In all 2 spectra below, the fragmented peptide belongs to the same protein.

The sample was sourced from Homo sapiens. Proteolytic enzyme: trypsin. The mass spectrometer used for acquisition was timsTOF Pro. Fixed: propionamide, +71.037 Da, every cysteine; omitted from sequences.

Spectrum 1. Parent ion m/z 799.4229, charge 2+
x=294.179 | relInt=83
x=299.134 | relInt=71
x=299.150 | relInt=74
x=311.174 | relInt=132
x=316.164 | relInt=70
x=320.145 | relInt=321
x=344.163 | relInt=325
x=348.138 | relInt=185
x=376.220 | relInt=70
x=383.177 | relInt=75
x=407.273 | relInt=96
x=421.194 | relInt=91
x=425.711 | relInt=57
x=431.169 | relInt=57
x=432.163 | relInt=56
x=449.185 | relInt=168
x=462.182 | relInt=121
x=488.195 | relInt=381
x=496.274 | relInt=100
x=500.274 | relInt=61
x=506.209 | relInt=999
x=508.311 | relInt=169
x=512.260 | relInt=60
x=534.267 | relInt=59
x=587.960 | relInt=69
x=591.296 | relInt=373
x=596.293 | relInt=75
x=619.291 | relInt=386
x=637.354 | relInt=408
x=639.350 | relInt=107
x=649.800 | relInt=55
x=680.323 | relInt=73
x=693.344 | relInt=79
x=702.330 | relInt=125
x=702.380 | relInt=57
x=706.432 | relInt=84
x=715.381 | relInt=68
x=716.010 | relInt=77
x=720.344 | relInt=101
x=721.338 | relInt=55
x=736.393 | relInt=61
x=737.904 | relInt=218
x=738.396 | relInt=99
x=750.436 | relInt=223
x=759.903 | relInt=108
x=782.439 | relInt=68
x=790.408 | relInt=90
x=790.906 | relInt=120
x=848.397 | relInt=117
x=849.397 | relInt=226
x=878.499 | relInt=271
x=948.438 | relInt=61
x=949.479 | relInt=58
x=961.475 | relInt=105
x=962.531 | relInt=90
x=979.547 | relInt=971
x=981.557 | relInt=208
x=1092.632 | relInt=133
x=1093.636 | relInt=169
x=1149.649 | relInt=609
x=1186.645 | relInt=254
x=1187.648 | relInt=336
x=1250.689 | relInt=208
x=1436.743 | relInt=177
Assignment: (+26.02)-FCTGLTQIETLFK [fairly confident]
Fragment annotation: y(2) = 294.179, y(4) = 508.311, y(5) = 637.354, y(6) = 750.436, y(7) = 878.499, y(8) = 979.547, y(9) = 1092.632, y(10) = 1149.649, y(11) = 1250.689, b(2) = 348.138, b(3) = 449.185, b(4) = 506.209, b(5) = 619.291, b(6) = 720.344, b(7) = 848.397, b(8) = 961.475, y(8)-NH3 = 962.531, b(3)-H2O = 431.169, b(4)-H2O = 488.195, b(6)-H2O = 702.330, a(2) = 320.145, a(3) = 421.194, a(5) = 591.296, prec-H2O^2+ = 790.408, prec-NH3^2+ = 790.906, y(9) iso1 = 1093.636

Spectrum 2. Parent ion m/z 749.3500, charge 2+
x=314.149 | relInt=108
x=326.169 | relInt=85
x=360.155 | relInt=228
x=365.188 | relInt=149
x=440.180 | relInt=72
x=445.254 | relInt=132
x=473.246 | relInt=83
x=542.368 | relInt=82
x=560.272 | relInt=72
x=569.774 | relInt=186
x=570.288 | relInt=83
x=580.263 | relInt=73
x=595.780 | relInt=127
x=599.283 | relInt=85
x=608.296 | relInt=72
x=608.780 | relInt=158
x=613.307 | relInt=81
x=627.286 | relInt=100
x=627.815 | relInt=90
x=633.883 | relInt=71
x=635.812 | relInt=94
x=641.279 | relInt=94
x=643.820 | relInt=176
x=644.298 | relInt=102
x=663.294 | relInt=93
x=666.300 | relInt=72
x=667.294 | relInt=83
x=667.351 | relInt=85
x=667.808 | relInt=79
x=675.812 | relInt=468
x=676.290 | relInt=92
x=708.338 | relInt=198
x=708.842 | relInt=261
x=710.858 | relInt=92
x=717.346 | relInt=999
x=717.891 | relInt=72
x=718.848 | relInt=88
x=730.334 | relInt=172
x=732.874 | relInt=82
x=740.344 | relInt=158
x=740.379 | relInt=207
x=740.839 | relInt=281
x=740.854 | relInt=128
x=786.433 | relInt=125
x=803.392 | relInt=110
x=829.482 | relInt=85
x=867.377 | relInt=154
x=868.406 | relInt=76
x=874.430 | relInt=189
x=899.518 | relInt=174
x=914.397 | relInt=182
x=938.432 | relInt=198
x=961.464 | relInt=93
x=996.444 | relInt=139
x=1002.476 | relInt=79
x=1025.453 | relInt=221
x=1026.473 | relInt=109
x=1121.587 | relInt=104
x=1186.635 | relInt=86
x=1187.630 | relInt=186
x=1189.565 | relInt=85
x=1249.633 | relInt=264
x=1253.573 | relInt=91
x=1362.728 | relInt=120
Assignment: FPDLSAHNNHM(+15.99)AK [confident]
Fragment annotation: y(3) = 365.188, y(6) = 730.334, y(7) = 867.377, y(8) = 938.432, y(9) = 1025.453, y(10)^2+ = 569.774, y(11) = 1253.573, y(11)^2+ = 627.286, y(12)^2+ = 675.812, b(3) = 360.155, b(4) = 473.246, b(5) = 560.272, b(9) = 996.444, b(12)^2+ = 676.290, y(7)-CH4SO = 803.392, y(8)-CH4SO = 874.430, y(9)-CH4SO = 961.464, y(11)-CH4SO = 1189.565, b(6)-H2O = 613.307, b(12)-H2O^2+ = 667.294, prec-CH4SO^2+ = 717.346, prec-H2O^2+ = 740.344, prec-NH3^2+ = 740.839, internal-PDL = 326.169

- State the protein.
  Creatine kinase B-type (CKB, P12277).

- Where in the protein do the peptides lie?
  FPDLSAHNNHMAK (20-32), FCTGLTQIETLFK (253-265).

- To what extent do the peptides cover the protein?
  Coverage: 26 of 381 residues, 7%.